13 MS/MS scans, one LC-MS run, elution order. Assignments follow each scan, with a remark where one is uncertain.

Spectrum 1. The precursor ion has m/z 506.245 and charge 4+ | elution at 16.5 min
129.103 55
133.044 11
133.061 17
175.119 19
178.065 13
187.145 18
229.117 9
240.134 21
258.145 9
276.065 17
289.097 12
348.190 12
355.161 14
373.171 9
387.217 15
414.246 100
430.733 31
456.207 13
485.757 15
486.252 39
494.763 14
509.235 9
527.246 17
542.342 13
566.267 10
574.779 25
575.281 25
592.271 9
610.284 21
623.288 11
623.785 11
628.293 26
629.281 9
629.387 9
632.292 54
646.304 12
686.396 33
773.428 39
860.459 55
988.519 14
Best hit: EKDTATLN(deam)C(cam)QSSGSKPAAR - confident
Calculated mass: 2020.9484 Da | Explained intensity: 81% | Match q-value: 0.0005
Labelled peaks: {"Imm-C(cam)": 133.044, "y1": 175.119, "int. LN(deam)": 229.117, "b2-H2O": 240.134, "b2": 258.145, "int. N(deam)C(cam)": 276.065, "int. C(cam)Q": 289.097, "b3-H2O": 355.161, "b3": 373.171, "y8^2": 387.217, "y4": 414.246, "y9^2": 430.733, "b4-H2O": 456.207, "y10-H2O^2": 485.757, "y10-NH3^2": 486.252, "y10^2": 494.763, "b5-H2O": 527.246, "y5": 542.342, "y11-NH3^2": 566.267, "y11^2": 574.779, "y11^2 isotope": 575.281, "y12-H2O^2": 623.288, "y12-NH3^2": 623.785, "b6-H2O": 628.293, "b6-NH3": 629.281, "y12^2": 632.292, "b6": 646.304, "y7": 686.396, "y8": 773.428, "y9": 860.459, "y10": 988.519}

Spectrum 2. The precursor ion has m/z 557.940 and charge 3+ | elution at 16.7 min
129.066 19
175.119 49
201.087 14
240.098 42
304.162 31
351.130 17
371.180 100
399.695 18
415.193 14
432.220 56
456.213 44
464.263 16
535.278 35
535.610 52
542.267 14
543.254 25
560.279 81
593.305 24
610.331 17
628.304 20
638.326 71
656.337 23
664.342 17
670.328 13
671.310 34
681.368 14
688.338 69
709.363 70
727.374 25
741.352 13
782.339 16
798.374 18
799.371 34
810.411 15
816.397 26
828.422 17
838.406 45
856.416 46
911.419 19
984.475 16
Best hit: (cam)-EIRAEAEQQQQER - unlikely; or EIRAE(cam)AEQQQQER - unlikely; or E(cam)IRAEAEQQQQER - unlikely
The site of the modification is ambiguous.
Labelled peaks for the leading candidate: {"y1": 175.119, "int. AE": 201.087, "y2": 304.162, "y6-H2O^2": 399.695, "y3-NH3": 415.193, "y3": 432.220, "y4-H2O": 542.267, "y4-NH3": 543.254, "y4": 560.279, "b5-H2O": 638.326, "b5": 656.337, "y5-H2O": 670.328, "y5-NH3": 671.310, "y5": 688.338, "b6-H2O": 709.363, "b6": 727.374, "y6-NH3": 799.371, "y6": 816.397, "a7": 828.422, "b7-H2O": 838.406, "b7": 856.416, "b8": 984.475}

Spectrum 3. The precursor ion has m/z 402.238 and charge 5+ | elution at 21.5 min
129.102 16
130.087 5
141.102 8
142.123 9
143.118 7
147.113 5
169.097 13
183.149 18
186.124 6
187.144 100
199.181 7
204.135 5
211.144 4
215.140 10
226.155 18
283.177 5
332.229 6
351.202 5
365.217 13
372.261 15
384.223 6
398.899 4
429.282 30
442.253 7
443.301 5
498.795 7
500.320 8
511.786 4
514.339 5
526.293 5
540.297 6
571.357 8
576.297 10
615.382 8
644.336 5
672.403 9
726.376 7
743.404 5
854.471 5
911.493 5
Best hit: TIPITREEKPAVTAAPK(cam)K - unlikely; or (cam)-TIPITREEKPAVTAAPKK - unlikely
The site of the modification is ambiguous.
Labelled peaks for the leading candidate: {"y1-H2O": 129.102, "y1-NH3": 130.087, "int. PA-CO": 141.102, "y1": 147.113, "int. PA": 169.097, "int. IP-CO": 183.149, "a2": 187.144, "int. IP": 211.144, "b2": 215.140, "int. KP": 226.155, "int. PK(cam)": 283.177, "y2": 332.229, "y3": 429.282, "y4": 500.320, "b9-NH3^2": 526.293, "y5": 571.357, "y6": 672.403, "int. PITREE": 726.376}

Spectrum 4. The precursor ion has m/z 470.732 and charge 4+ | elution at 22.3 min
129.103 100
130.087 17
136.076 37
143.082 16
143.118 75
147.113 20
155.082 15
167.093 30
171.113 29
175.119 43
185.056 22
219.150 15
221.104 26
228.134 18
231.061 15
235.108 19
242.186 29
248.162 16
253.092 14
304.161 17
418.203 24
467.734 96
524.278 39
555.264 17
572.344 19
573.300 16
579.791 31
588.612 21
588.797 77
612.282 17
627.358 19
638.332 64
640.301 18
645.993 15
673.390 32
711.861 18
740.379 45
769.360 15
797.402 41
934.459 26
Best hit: VQDDFVEIHGKH(cam)NER - unlikely; or VQDDFVEIH(cam)GKHNER - unlikely; or VQDDFVEIHGK(cam)HNER - unlikely
The site of the modification is ambiguous.
Labelled peaks for the leading candidate: {"y1": 175.119, "b2": 228.134, "int. DD": 231.061, "y2": 304.161, "y3": 418.203, "y7^2": 467.734, "y8^2": 524.278, "y9-H2O^2": 579.791, "y9^2": 588.797, "y4": 612.282, "y10^2": 638.332, "y11^2": 711.861, "y5": 740.379, "y6": 797.402, "y7": 934.459}

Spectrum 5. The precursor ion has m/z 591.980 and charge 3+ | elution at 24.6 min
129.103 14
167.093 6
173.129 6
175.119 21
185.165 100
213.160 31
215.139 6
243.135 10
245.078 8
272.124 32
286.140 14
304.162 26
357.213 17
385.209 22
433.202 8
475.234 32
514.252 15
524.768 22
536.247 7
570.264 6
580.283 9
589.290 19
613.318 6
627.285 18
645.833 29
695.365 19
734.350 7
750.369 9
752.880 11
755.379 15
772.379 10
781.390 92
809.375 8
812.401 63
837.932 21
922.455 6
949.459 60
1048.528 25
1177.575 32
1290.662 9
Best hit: VLGDVIEVHGKH(cam)EER - possible; or VLGDVIEVHGK(cam)HEER - unlikely; or VLGDVIEVH(cam)GKHEER - unlikely
The site of the modification is ambiguous.
Labelled peaks for the leading candidate: {"y1": 175.119, "a2": 185.165, "b2": 213.160, "int. IE-CO": 215.139, "int. IE": 243.135, "int. GDV": 272.124, "int. LGD": 286.140, "y2": 304.162, "a4": 357.213, "b4": 385.209, "y3": 433.202, "y7^2": 475.234, "y8^2": 524.768, "y9-H2O^2": 580.283, "y9^2": 589.290, "y4": 627.285, "y10^2": 645.833, "y11^2": 695.365, "y12^2": 752.880, "y5": 755.379, "y13-H2O^2": 772.379, "y13^2": 781.390, "y6": 812.401, "y14^2": 837.932, "y7": 949.459, "y8": 1048.528, "y9": 1177.575, "y10": 1290.662}

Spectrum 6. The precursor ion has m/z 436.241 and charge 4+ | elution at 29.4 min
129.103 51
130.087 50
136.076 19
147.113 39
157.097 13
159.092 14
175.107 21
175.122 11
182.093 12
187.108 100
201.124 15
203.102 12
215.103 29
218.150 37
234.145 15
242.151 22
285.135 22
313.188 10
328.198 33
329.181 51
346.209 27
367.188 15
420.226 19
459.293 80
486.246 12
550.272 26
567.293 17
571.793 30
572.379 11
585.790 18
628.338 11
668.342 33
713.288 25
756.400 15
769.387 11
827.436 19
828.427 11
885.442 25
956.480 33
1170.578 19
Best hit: DVEKN(deam)RVEAGALLQAK - probable
Calculated mass: 1740.9370 Da | Explained intensity: 65% | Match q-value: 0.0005
Labelled peaks: {"y1-H2O": 129.103, "y1-NH3": 130.087, "y1": 147.113, "a2": 187.108, "y2-NH3": 201.124, "b2": 215.103, "y2": 218.150, "int. LQ": 242.151, "b5-H2O^2": 285.135, "int. LQA": 313.188, "y3-H2O": 328.198, "y3-NH3": 329.181, "y3": 346.209, "b10^3": 367.188, "y4": 459.293, "b8^2": 486.246, "b10^2": 550.272, "y5": 572.379, "b11^2": 585.790, "b11": 1170.578}

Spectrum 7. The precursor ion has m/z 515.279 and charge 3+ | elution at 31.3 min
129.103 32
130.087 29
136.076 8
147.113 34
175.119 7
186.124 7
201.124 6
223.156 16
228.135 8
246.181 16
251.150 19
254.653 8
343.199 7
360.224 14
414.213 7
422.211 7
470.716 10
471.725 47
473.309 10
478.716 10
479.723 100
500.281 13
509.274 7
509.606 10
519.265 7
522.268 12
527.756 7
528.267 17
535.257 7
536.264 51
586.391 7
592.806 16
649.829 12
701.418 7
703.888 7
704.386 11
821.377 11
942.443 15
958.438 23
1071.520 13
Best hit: none found

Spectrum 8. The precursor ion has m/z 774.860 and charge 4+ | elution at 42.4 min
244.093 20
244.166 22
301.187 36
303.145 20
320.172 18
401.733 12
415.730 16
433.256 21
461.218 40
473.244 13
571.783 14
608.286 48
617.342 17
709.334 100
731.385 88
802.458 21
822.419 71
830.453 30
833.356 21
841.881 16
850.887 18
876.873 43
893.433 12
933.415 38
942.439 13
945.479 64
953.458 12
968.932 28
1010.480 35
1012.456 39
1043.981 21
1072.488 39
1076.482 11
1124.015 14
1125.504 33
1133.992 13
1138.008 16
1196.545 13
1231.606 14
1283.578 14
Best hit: unknown

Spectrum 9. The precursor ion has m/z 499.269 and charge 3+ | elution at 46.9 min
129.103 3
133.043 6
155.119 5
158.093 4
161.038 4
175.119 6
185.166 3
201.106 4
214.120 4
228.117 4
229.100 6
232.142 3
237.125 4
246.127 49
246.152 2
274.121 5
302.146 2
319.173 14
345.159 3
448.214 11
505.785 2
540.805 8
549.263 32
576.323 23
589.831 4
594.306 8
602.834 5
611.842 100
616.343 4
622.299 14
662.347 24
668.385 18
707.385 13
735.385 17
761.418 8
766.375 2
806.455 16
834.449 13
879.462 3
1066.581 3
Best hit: not identified

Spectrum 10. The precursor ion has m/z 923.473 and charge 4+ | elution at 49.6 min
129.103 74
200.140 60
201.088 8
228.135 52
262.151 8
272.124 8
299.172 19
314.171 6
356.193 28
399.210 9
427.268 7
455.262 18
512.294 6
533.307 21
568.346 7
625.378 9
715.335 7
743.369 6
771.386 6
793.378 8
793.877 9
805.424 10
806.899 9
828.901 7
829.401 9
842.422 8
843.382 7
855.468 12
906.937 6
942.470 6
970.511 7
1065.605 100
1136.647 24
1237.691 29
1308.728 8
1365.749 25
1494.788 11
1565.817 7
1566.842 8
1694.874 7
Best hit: (cam)-VAAGVLC(cam)ELAQDKEAAEAIEAEGATAPLTELLHSR - likely
Labelled peaks: {"a1": 129.103, "a2": 200.140, "int. EA": 201.088, "b2": 228.135, "y2": 262.151, "int. EAA": 272.124, "b3": 299.172, "int. ELA": 314.171, "b4": 356.193, "y3": 399.210, "a5": 427.268, "b5": 455.262, "y4": 512.294, "y9^2": 533.307, "b6": 568.346, "y5": 625.378, "b14^2": 771.386, "b15^2": 806.899, "b16^2": 842.422, "y7": 855.468, "b17^2": 906.937, "b18^2": 942.470, "b9": 970.511, "y9": 1065.605, "y10": 1136.647, "y11": 1237.691, "y12": 1308.728, "y13": 1365.749, "y14": 1494.788, "y15": 1565.817, "y16": 1694.874}

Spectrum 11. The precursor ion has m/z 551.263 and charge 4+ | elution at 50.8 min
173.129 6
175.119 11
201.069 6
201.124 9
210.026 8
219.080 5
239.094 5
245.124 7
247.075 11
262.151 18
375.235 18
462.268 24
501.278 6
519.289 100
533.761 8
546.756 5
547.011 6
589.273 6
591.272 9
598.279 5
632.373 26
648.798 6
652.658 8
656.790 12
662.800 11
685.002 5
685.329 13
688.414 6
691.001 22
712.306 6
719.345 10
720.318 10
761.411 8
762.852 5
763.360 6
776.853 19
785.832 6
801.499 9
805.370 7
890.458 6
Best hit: MDLESQIESLKEELGSLSR and a calcium ion in place of two protons (+37.947 Da), position not fixed by the fragments - probable
Labelled peaks: {"int. SL-CO": 173.129, "y1": 175.119, "int. SL": 201.124, "a2": 219.080, "y2-NH3": 245.124, "b2": 247.075, "y2": 262.151, "y3": 375.235, "y4": 462.268, "y5-H2O": 501.278, "y5": 519.289, "p-H2O^4": 546.756, "p-NH3^4": 547.011, "y6": 632.373, "y17^3": 652.658, "b11^2": 656.790, "y18^3": 691.001, "b12-H2O^2": 712.306, "y7": 761.411, "b13^2": 785.832, "y8": 890.458}

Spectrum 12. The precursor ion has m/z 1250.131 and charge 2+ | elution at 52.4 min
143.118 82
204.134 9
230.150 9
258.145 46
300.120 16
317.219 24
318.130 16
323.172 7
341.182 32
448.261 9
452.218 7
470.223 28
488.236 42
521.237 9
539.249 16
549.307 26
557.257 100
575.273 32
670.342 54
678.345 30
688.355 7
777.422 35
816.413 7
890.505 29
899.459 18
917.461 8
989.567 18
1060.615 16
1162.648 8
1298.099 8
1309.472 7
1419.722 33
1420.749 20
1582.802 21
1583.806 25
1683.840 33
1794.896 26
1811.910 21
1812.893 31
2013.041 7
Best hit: (cam)-ISTESIQTYEETAVIVETMIGK - likely
Labelled peaks: {"a1": 143.118, "y2": 204.134, "a2": 230.150, "b2": 258.145, "int. STE-H2O": 300.120, "y3": 317.219, "int. STE": 318.130, "b3-H2O": 341.182, "y4": 448.261, "b4-H2O": 470.223, "b4": 488.236, "y5": 549.307, "b5-H2O": 557.257, "b5": 575.273, "b6-H2O": 670.342, "y6": 678.345, "b6": 688.355, "y7": 777.422, "b7": 816.413, "y8": 890.505, "b8-H2O": 899.459, "b8": 917.461, "y9": 989.567, "y10": 1060.615, "y13": 1419.722, "y14": 1582.802, "y14 isotope": 1583.806, "y15": 1683.840, "y16-NH3": 1794.896, "y16": 1811.910}

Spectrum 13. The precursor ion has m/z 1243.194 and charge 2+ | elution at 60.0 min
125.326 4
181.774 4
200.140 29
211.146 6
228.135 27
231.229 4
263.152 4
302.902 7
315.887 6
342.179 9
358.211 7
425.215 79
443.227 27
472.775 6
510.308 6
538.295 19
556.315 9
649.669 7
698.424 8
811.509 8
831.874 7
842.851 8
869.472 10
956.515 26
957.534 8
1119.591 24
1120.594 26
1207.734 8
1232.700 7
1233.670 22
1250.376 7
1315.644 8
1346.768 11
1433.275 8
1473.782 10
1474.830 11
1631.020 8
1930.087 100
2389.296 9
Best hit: (cam)-GLNTIPLFVQLLYSPIENIQR - possible
Labelled peaks: {"a2": 200.140, "int. IP": 211.146, "b2": 228.135, "b3": 342.179, "int. PLF": 358.211, "b4-H2O": 425.215, "b4": 443.227, "b5-H2O": 538.295, "b5": 556.315, "int. PLFVQL": 698.424, "y7": 869.472, "y8": 956.515, "y9": 1119.591, "y9 isotope": 1120.594, "y12": 1473.782, "y16": 1930.087}

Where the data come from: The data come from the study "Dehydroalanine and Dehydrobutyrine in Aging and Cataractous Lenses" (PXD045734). The sample originates from Homo sapiens. The study quantifies dehydroalanine and dehydrobutyrine modifications on human lens proteins as a function of donor age and age-related nuclear cataract. Lenses from donors of different age groups, with or without cataract, were dissected into regions and fractionated by solubility before label-free proteomics. Experimental condition: material: lens fiber cells; extract: urea-insoluble fraction. Protease: trypsin. Instrument used: Q Exactive. Fragmentation used: HCD.